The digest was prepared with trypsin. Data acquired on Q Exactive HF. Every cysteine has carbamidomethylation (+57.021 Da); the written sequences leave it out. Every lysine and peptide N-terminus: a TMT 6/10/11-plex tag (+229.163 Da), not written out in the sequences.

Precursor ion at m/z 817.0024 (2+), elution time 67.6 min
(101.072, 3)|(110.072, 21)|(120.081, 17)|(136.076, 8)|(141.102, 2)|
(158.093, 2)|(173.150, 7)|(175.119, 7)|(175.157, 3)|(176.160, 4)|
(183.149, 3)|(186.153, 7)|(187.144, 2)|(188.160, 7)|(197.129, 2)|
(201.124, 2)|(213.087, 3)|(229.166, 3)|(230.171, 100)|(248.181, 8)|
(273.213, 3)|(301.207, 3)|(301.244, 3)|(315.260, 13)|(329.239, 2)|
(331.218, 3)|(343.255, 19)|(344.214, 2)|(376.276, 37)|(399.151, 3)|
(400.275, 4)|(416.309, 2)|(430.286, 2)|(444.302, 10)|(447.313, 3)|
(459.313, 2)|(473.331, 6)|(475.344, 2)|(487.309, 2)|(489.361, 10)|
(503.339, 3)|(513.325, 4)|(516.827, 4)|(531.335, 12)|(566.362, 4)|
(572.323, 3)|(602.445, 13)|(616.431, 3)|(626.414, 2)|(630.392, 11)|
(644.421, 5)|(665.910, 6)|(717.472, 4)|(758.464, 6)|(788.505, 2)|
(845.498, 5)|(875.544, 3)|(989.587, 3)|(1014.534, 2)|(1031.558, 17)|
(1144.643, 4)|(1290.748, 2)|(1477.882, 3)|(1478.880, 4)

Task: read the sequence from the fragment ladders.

Given a precursor m/z of 817.0024 and a charge of 2+, the neutral mass equals 1631.990 Da.

y ladder, starting at 19.018 for water plus a proton, read from the C-terminus:
y1 376.276: +357.258 = K(+229.16)
y2 489.361: +113.085 = L/I
y3 602.445: +113.084 = L/I
y4 717.472: +115.027 = D
y5 788.505: +71.033 = A
y6 875.544: +87.039 = S
y7 989.587: +114.043 = N
y ion 1290.748: +301.161 = a gap that this step does not resolve
Final y -> MH+: 342.25 = L/I with the terminal +229.16

b series | from N-terminus | start H+ (1.007):
b1 343.255: +342.248 = L/I with the terminal +229.16
b2 444.302: +101.047 = T
b3 531.335: +87.033 = S
b4 644.421: +113.086 = L/I
b5 758.464: +114.043 = N
b6 845.498: +87.034 = S
b ion 1031.558: +186.060 = possibly W, or A + D, or E + G
b ion 1144.643: +113.085 = L/I
Spacing between the final b ion and MH+ minus water: 470.34 = possibly K(+229.16) + L/I

The peptide in the match is LTSLNSADLLK, at 1631.986 Da by calculation. Telling L from I takes more than these masses.

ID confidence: 99%
Ion assignments:
230.171,cleaved tag
315.260,a1
343.255,b1
376.276,y1
416.309,a2
444.302,b2
489.361,y2
503.339,a3
513.325,b3-H2O
531.335,b3
602.445,y3
626.414,b4-H2O
644.421,b4
717.472,y4
758.464,b5
788.505,y5
845.498,b6
875.544,y6
989.587,y7
1014.534,b8-NH3
1031.558,b8
1144.643,b9
1290.748,y10